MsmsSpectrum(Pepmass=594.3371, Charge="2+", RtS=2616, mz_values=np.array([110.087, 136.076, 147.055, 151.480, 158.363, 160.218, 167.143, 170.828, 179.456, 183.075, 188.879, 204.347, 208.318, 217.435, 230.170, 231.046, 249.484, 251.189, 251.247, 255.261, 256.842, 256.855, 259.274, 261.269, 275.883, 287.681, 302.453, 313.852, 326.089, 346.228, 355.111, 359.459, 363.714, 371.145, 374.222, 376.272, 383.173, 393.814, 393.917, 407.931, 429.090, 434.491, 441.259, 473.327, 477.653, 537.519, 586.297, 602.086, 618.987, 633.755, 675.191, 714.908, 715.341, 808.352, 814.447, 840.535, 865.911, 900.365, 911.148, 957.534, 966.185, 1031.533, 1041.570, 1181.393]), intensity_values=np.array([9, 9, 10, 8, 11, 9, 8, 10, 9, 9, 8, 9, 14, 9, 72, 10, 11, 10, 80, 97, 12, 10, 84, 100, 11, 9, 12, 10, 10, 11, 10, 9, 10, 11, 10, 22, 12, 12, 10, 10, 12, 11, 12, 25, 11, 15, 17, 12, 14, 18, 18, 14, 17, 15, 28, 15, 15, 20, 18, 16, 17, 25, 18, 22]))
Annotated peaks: 376.272 is y1 +K[TMT6plex], 473.327 is y2 +P, 814.447 is y5 +PDE, 374.222 is b2 +[TMT6plex]-GS, 586.297 is b4 +PD, 715.341 is b5 +E, 346.228 is a2, 230.170 is intact tag
Leading candidate: [TMT6plex]-GSPDEPK[TMT6plex] 90%
Molecular formula: C46[13C]8H88N10[15N]2O17
Mass error: -0.3 ppm
Share of listed intensity explained: 17%
Cleavages seen: 4 of 6
Source protein: Thioredoxin domain-containing protein (MGAL_10B078904, A0A8B6DZP1)
Protein positions: 147-153
Taxon: Mytilus galloprovincialis
Observed mass: 1186.660 Da
Residues the ladder does not order: G1-S2, P3-D4

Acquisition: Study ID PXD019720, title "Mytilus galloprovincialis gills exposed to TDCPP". This sample is of Mytilus galloprovincialis origin. Enzymatic digestion was performed using trypsin. The instrument was LTQ Orbitrap Elite.